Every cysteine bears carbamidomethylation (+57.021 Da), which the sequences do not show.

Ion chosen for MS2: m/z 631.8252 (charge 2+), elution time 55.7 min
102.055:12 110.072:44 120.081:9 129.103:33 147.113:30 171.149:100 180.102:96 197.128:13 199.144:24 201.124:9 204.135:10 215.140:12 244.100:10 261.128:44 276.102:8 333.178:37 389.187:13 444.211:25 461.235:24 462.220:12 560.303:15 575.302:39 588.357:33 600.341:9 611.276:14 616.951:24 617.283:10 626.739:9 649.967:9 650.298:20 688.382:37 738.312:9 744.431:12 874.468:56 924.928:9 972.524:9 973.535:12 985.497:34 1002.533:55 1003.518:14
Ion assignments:
ion	m/z
Imm-E	102.06
y(1)-H2O	129.10
y(1)	147.11
b(2)-CH4SO	197.13
b(2)	261.13
y(3)	333.18
b(3)	389.19
y(4)-H2O	444.21
y(4)	462.22
y(5)	575.30
y(6)	688.38
y(7)	874.47
y(8)-NH3	985.50
y(8)	1002.53
Rank 1: IM(+15.99)QWIIEGEK
Estimated confidence: 0.99
Chemical formula: C57H91N13O17S; Calculated monoisotopic mass: 1261.6377 Da; Error: -1.4 ppm; Cleavages seen: 7 of 9; Protein's organism: Homo sapiens; Stretches of unproven order: I1-M2, G8-E9

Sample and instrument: Material from Homo sapiens was analysed. Experimental condition: strain: U2OS; extract: His10-SUMO-2 conjugate purification (denaturing). Peptides were produced with trypsin as the protease. Fragmented by HCD.